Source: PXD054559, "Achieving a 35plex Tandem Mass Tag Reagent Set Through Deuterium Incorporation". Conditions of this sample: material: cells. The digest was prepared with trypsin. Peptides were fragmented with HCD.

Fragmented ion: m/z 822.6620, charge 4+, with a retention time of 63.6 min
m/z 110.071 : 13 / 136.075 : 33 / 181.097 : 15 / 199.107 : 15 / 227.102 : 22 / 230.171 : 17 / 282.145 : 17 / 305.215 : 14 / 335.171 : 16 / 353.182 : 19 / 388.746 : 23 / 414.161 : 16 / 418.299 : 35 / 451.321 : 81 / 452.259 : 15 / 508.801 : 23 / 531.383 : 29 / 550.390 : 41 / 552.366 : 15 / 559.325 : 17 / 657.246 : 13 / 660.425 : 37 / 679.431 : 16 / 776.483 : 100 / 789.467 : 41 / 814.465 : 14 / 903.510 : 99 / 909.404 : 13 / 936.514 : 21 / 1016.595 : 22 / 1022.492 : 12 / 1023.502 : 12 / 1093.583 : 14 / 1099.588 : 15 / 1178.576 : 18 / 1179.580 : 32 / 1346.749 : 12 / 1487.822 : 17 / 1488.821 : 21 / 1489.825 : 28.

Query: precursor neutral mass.
Neutral mass: 3286.619 Da; formula: (m/z − 1.00728) × 4.

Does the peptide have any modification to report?
Yep: a TMTpro tag on the N-terminus, carbamidomethylation on C20 and a TMTpro tag on K24.

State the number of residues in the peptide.
Length: 24 residues.

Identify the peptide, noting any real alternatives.
* (+304.21)-IIEENITSAAPSNDQDGEYC(+57.02)PEVK(+304.21) (0.99)

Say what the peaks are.
136.075 Y immonium, 199.107 int PE-CO, 227.102 int PE, 305.215 tag ion, 388.746 y4^2+, 414.161 int PSND, 418.299 b1, 451.321 y1, 531.383 b2, 550.390 y2, 657.246 int PSNDQD, 660.425 b3, 679.431 y3, 776.483 y4, 789.467 b4, 903.510 b5, 936.514 y5, 1016.595 b6, 1099.588 y6, 1346.749 b10

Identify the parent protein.
SRSF protein kinase 2 (SRPK2, P78362), residues 301 to 324.

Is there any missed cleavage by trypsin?
No missed cleavages.